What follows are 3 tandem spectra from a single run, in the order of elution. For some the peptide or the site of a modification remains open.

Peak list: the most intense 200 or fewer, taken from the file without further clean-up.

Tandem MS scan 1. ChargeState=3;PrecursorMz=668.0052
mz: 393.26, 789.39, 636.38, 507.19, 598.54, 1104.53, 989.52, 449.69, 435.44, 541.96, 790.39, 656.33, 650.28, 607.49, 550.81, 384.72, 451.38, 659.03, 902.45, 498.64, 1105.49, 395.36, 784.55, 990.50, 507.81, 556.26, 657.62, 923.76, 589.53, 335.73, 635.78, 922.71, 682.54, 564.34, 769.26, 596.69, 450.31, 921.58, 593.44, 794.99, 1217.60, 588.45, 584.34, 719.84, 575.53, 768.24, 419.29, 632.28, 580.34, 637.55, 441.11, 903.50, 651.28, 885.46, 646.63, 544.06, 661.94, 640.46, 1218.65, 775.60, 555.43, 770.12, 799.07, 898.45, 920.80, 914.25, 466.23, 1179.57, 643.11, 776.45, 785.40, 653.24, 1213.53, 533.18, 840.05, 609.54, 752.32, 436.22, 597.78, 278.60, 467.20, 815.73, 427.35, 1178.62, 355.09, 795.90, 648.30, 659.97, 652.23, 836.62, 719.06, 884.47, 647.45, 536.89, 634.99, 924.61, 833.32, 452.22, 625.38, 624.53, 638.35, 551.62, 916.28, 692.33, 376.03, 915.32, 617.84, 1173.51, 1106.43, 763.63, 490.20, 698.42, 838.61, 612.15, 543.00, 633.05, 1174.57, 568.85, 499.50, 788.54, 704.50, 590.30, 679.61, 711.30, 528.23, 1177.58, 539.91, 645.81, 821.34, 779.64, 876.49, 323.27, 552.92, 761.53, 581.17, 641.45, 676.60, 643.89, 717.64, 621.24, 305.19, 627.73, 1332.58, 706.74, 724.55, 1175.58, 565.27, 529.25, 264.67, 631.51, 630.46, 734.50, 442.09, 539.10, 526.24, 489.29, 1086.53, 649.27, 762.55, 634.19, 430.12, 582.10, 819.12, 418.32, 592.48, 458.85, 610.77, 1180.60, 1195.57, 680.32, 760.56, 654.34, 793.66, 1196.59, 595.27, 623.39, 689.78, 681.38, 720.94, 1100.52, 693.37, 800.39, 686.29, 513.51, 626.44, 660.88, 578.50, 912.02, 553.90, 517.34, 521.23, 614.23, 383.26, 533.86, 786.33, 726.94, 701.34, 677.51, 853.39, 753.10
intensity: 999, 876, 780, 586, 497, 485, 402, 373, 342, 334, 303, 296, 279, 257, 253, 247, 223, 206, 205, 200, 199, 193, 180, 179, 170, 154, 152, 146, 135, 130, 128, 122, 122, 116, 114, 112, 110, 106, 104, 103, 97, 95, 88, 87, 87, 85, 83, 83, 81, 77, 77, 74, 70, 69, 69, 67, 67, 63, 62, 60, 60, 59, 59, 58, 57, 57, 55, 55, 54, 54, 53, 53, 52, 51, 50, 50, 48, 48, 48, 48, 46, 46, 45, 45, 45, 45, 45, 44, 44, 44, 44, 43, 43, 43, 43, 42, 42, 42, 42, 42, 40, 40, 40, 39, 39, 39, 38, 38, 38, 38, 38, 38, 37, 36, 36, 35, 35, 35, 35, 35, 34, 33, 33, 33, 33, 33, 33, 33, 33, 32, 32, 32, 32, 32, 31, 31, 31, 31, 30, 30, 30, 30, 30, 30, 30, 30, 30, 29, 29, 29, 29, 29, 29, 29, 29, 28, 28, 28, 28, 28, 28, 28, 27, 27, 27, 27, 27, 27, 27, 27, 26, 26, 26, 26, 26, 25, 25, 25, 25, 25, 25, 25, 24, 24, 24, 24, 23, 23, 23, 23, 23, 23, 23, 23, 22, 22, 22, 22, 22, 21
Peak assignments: 435.44 -> y3, 564.34 -> y4, 692.33 -> y5, 789.39 -> y6, 395.36 -> y6^2, 902.45 -> y7, 989.52 -> y8, 1104.53 -> y9, 1217.60 -> y10, 419.29 -> b1, 556.26 -> b2, 335.73 -> b3^2, 393.26 -> b4^2, 898.45 -> b5, 449.69 -> b5^2, 507.19 -> b6^2, 1100.52 -> b7, 550.81 -> b7^2, 607.49 -> b8^2, 656.33 -> b9^2, 719.84 -> b10^2, 784.55 -> b11^2, 541.96 -> b7-18^2, 598.54 -> b8-18^2, 565.27 -> y4 iso1, 790.39 -> y6 iso1, 903.50 -> y7 iso1, 990.50 -> y8 iso1, 1105.49 -> y9 iso1, 1218.65 -> y10 iso1
Likeliest peptide: [+304.2071]-NHNDLN[+0.9840]SLPQEPYR (confidence 98%)

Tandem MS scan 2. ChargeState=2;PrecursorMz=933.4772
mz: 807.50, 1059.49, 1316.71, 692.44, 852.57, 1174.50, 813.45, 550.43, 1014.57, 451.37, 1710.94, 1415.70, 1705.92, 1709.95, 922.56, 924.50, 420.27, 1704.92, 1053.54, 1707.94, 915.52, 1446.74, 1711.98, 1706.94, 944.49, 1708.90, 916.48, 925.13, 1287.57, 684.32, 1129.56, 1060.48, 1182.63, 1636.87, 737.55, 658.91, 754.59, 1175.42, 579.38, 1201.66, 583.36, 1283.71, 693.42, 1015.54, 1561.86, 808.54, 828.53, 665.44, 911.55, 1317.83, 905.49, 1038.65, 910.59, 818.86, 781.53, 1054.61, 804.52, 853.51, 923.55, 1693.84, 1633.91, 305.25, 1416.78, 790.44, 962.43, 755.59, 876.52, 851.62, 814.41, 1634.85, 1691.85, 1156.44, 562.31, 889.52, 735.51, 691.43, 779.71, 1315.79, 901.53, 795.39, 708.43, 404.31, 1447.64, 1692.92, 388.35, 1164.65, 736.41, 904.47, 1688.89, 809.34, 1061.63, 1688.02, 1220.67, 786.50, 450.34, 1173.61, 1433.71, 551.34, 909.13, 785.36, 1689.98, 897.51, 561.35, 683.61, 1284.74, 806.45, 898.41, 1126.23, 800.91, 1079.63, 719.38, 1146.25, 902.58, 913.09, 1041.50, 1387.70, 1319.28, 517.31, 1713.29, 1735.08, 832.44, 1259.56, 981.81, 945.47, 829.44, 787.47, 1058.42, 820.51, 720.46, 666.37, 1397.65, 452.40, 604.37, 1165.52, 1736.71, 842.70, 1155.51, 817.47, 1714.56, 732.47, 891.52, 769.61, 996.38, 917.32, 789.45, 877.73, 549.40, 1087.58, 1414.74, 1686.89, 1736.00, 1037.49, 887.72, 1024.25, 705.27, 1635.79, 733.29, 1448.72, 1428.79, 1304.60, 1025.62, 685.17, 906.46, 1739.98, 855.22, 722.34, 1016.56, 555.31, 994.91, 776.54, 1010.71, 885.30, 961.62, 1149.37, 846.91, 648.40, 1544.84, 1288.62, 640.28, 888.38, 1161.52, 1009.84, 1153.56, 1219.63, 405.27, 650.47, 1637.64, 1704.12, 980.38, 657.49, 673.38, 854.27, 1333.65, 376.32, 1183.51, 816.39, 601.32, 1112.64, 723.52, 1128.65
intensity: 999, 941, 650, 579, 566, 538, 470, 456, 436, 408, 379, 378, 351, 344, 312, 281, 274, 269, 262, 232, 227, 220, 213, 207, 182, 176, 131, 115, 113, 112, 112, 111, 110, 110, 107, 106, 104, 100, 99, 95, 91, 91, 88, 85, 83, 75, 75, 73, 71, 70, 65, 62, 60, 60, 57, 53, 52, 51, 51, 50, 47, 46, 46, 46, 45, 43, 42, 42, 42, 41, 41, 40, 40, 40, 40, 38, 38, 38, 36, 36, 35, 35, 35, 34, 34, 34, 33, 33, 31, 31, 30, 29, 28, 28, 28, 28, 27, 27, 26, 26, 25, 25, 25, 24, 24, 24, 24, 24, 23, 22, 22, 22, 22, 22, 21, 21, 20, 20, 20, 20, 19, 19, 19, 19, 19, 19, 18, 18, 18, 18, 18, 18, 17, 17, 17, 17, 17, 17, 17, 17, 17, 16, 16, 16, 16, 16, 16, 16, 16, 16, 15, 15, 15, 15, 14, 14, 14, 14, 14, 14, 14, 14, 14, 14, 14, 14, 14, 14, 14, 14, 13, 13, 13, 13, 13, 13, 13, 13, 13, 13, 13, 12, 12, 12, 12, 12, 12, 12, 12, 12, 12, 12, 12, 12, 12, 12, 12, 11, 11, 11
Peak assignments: 451.37 -> y1, 579.38 -> y2, 692.44 -> y3, 807.50 -> y4, 922.56 -> y5, 1053.54 -> y6, 1182.63 -> y7, 1283.71 -> y8, 1446.74 -> y9, 420.27 -> b1, 583.36 -> b2, 684.32 -> b3, 813.45 -> b4, 944.49 -> b5, 1059.49 -> b6, 1174.50 -> b7, 1287.57 -> b8, 1415.70 -> b9, 561.35 -> y2-18, 562.31 -> y2-17, 790.44 -> y4-17, 904.47 -> y5-18, 905.49 -> y5-17, 1164.65 -> y7-18, 795.39 -> b4-18, 1041.50 -> b6-18, 1156.44 -> b7-18, 785.36 -> a4, 1387.70 -> a9, 924.50 -> prec-18^2, 452.40 -> y1 iso1, 685.17 -> b3 iso1, 693.42 -> y3 iso1, 808.54 -> y4 iso1, 814.41 -> b4 iso1, 906.46 -> y5-17 iso1, 923.55 -> y5 iso1, 945.47 -> b5 iso1, 1054.61 -> y6 iso1, 1060.48 -> b6 iso1, 1165.52 -> y7-18 iso1, 1175.42 -> b7 iso1, 1183.51 -> y7 iso1, 1284.74 -> y8 iso1, 1288.62 -> b8 iso1, 1416.78 -> b9 iso1, 1447.64 -> y9 iso1
Likeliest peptide: [+304.2071]-DYTEMN[+0.9840]DLQK[+304.2071] (confidence 99%)

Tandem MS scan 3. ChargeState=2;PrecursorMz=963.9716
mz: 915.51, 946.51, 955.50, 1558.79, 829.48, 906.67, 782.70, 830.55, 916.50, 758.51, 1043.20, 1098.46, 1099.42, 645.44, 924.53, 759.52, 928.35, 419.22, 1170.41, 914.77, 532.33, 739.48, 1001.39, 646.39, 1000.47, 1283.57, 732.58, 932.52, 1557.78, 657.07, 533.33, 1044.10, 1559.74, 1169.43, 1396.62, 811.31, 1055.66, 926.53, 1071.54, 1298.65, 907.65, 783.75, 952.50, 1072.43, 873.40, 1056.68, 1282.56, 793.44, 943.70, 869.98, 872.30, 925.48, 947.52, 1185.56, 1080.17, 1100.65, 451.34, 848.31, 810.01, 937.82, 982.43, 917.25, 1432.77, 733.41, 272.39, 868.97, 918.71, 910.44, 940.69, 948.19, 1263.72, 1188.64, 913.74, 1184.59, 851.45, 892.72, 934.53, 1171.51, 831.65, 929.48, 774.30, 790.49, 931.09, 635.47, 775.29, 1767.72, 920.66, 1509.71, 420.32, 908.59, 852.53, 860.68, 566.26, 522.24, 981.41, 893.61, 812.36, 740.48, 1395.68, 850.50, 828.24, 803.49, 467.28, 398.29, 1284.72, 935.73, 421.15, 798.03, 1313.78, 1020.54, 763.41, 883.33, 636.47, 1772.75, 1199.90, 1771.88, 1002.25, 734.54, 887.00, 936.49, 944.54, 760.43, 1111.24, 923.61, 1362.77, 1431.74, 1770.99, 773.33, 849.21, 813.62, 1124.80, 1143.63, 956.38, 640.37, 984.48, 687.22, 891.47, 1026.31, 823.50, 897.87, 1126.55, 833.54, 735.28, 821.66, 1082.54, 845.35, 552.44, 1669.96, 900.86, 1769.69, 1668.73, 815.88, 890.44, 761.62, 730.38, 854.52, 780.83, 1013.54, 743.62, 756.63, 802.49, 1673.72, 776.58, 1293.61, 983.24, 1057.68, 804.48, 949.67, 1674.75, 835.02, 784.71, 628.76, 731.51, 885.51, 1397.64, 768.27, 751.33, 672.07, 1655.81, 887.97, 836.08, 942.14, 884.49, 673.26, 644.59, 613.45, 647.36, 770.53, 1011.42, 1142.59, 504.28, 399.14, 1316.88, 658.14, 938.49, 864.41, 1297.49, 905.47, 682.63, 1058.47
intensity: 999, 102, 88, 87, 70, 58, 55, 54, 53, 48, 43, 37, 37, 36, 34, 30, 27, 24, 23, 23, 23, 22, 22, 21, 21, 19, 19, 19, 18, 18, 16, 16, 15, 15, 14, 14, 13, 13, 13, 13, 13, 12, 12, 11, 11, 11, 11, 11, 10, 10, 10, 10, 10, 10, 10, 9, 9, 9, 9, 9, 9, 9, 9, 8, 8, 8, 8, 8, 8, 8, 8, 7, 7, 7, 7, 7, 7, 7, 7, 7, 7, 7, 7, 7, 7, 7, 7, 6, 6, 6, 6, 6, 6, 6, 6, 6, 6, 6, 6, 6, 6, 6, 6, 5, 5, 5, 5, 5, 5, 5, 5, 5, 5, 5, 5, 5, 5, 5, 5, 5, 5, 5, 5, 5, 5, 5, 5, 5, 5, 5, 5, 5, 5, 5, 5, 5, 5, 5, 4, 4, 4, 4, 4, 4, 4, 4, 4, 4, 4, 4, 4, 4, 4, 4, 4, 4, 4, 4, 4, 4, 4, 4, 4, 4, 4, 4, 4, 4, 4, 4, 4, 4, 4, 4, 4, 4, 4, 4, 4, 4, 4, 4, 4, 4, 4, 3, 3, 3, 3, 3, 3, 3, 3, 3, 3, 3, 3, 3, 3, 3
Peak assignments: 1001.39 -> y8, 1098.46 -> y9, 419.22 -> b1, 532.33 -> b2, 645.44 -> b3, 758.51 -> b4, 829.48 -> b5, 1000.47 -> y9-98, 420.32 -> b1 iso1, 759.52 -> b4 iso1, 1002.25 -> y8 iso1
Likeliest peptide: [+304.2071]-NIILAPESC[+57.0215]EGS[+79.9663]PR (confidence 70%); [+304.2071]-NIILAPES[+79.9663]C[+57.0215]EGSPR (confidence 25%)
Localization is not certain.

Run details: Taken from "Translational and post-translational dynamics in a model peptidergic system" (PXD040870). Source species: Rattus norvegicus. The sample: strain: Sprague Dawley; material: supraoptic nucleus (neuronal cell bodies); group: treatments mixed within TMT plex: control and 48 h water deprivation; fraction: 13. The sample was digested using trypsin. How were the spectra acquired? On Orbitrap Fusion Lumos, using CID. MS2 resolution: low (0.5 m/z tolerance).